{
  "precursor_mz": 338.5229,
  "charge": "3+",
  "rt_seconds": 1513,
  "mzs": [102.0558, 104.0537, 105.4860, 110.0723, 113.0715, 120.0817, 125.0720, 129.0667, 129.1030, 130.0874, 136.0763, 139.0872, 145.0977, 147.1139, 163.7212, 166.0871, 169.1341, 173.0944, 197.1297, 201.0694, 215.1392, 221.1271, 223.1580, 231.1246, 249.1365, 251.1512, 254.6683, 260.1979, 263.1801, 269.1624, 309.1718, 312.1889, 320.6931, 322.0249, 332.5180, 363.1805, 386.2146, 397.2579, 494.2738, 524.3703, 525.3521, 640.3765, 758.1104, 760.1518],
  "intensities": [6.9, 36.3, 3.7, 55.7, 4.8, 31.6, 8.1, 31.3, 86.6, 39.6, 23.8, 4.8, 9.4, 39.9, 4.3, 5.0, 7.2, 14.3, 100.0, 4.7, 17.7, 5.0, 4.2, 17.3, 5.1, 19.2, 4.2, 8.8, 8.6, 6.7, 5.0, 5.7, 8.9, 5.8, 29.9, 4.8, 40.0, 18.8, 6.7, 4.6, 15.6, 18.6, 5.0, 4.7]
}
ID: EIMDKHLK
ID confidence: firm, 99%
Other possibilities: nothing close
Modified residues: none; Formula: C44H76N12O13S; Explained intensity: 59%; Protein's organism: Homo sapiens
Peak identities:
mz,ion
102.0558,a1+
104.0537,immonium M
110.0723,immonium H
129.1030,y1-H2O+
130.0874,y1-NH3+
147.1139,y1+
215.1392,a2+
223.1580,int. HL-CO
251.1512,int. HL
254.6683,y4-NH3++
260.1979,y2+
263.1801,y4++
320.6931,y5++
332.5180,p-H2O+++
386.2146,y6++
397.2579,y3+
494.2738,int. DKHL
525.3521,y4+
640.3765,y5+

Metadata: Species of origin: Homo sapiens. Sample conditions: method: Q Exactive, LC-MS/MS. Enzyme: trypsin. MS/MS fragmentation: HCD.